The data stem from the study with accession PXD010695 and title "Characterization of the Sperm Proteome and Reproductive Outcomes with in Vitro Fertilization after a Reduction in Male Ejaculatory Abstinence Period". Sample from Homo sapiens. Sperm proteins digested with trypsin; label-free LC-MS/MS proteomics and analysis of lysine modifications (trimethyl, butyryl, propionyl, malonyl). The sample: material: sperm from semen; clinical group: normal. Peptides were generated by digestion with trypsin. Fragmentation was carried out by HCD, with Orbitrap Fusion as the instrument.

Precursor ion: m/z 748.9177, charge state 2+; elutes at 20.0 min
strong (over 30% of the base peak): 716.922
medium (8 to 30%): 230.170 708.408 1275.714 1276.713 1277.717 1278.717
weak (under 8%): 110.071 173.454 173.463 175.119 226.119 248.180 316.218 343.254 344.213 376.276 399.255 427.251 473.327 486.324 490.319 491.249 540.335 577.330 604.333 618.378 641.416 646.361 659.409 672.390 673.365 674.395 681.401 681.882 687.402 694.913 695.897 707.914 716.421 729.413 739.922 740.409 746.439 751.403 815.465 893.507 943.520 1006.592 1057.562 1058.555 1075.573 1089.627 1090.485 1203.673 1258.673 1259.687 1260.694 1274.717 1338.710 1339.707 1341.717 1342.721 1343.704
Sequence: (+229.16)-NM(+15.99)LFQQNK(+229.16)
Estimated probability: 99%
Next best: n/a
Monoisotopic mass: 1495.8223 Da
Precursor mass error: -1.0 ppm
Explained intensity: 58%
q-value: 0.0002
Taxon: Homo sapiens
Explained peaks:
parent-CH4SO++	716.922
intact tag	230.170
y5+	893.507
y1+	376.276
b1+	344.213
y2+	490.319
parent-NH3++	740.409
y4+	746.439
y3+	618.378
y6+	1006.592
a1+	316.218
b3-CH4SO+	540.335
y7-CH4SO+	1089.627
b4-CH4SO+	687.402
b5-CH4SO+	815.465
b2-CH4SO+	427.251
b6-CH4SO+	943.520
b2+	491.249
b3+	604.333
b7-CH4SO+	1057.562
b4+	751.403
y4-NH3+	729.413